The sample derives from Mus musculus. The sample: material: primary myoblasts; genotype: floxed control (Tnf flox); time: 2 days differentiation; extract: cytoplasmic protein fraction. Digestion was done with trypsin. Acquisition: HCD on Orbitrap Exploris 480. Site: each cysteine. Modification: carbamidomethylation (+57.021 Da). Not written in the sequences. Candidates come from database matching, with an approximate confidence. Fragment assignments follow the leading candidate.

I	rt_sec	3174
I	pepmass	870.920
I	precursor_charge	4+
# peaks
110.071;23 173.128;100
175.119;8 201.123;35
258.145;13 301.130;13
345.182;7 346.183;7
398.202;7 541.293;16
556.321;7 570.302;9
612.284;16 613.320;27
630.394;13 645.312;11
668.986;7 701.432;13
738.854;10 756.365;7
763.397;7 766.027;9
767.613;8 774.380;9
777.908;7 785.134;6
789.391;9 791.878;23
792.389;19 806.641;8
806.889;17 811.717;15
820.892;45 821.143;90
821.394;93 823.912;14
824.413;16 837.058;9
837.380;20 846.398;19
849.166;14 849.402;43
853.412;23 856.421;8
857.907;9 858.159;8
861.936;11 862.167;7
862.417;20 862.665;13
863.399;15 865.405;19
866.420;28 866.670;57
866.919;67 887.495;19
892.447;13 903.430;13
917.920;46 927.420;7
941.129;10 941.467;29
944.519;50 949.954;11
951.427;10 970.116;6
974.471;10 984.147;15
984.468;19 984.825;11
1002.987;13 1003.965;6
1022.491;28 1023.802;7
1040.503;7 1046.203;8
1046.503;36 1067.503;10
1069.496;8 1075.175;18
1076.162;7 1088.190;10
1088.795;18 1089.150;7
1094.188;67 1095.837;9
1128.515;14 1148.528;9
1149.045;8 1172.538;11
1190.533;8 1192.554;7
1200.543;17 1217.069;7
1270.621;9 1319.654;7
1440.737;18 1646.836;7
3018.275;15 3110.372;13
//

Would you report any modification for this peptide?
None to report.

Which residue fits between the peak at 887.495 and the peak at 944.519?
Gap 57.024: glycine (G), residue mass 57.021.

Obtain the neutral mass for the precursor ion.
3479.651 Da, the result of (m/z minus 1.00728) times 4.

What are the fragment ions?
y(1) 175.12
y(6) 630.39
y(7) 701.43
y(9) 887.50
y(10) 944.52
y(11)(2+) 541.29
y(13)(2+) 613.32
y(16)(2+) 756.37
y(17)(2+) 791.88
y(18)(2+) 849.40
y(19)(2+) 917.92
y(19)(3+) 612.28
y(20)(3+) 645.31
y(21)(2+) 1002.99
y(21)(3+) 668.99
y(23)(2+) 1148.53
y(23)(3+) 766.03
y(24)(2+) 1217.07
y(24)(3+) 811.72
y(26)(3+) 903.43
y(27)(3+) 941.13
y(28)(3+) 984.15
y(29)(3+) 1022.49
y(31)(3+) 1075.18
y(31)(4+) 806.64
y(32)(3+) 1094.19
y(32)(4+) 820.89
y(33)(4+) 849.17
b(2) 201.12
b(3) 258.15
b(4) 345.18
b(13)(2+) 738.85
b(14)(2+) 774.38
b(15) 1646.84
b(15)(2+) 823.91
b(16)(2+) 892.45
b(17)(2+) 949.95
b(21)(2+) 1128.52
b(23)(2+) 1200.54
b(24)(3+) 846.40
b(25)(3+) 865.41
b(27)(3+) 927.42
b(29)(3+) 970.12
b(5)-H2O 398.20
a(2) 173.13
parent-H2O(4+) 866.42
parent-NH3(4+) 866.67
int(HY) 301.13
immonium H 110.07
y(31)(4+) isotope 806.89
y(32)(4+) isotope 821.14
y(32)(4+) 2nd isotope 821.39
b(15)(2+) isotope 824.41
parent-NH3(4+) isotope 866.92
y(27)(3+) isotope 941.47

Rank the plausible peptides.
SLGSADELFKHYQAVHDAGNDSGHGGEAGLALTR
Confidence: firm, 99%
Alternatives: none found